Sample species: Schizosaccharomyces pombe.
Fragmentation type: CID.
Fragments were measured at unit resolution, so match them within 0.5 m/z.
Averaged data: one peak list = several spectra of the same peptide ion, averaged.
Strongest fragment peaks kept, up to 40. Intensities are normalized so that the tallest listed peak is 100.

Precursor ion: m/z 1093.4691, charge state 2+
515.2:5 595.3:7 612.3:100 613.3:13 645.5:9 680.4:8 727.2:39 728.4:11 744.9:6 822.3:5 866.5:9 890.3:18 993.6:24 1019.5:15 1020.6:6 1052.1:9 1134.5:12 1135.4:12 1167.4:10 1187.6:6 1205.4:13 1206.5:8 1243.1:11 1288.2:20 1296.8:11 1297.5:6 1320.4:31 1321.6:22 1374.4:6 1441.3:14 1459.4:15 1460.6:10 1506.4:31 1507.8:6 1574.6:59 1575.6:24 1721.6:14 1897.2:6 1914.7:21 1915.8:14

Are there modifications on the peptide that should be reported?
None.

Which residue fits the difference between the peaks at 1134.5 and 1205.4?
The gap is 70.9, which matches alanine (A), residue mass 71.0.

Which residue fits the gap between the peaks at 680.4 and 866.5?
A residue mass of 186.1, that of tryptophan (W), matches the observed gap of 186.1.

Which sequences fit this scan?
  SLYTSQWDADEYDPNEPR (prob. 99%)

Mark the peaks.
612.3: y5+ | 1574.6: b13+ | 727.2: y6+ | 1320.4: y11+ | 1506.4: y12+ | 993.6: y16++ | 1575.6: b13+ isotope | 1321.6: y11+ isotope | 1914.7: b16+ | 890.3: y7+ | 1459.4: b12+ | 1019.5: y8+ | 1441.3: b12-H2O+ | 1915.8: b16+ isotope | 1721.6: y14+ | 1205.4: y10+ | 613.3: y5+ isotope | 1134.5: y9+ | 1460.6: b12+ isotope | 1167.4: b10+ | 866.5: b7+ | 1206.5: y10+ isotope | 680.4: b6+ | 595.3: y5-NH3+ | 1020.6: y8+ isotope | 1187.6: y10-H2O+ | 744.9: y12-H2O++ | 515.2: y4+

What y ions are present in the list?
y4, y5, y6, y7, y8, y9, y10, y11, y12, y14 and y16.

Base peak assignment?
Assignment for m/z 612.3: y5+, i.e. the last 5 residues (PNEPR), charge 1+.

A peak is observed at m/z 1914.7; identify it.
It is b16+ at m/z 1914.7: the first 16 residues (SLYTSQWDADEYDPNE), charge 1+.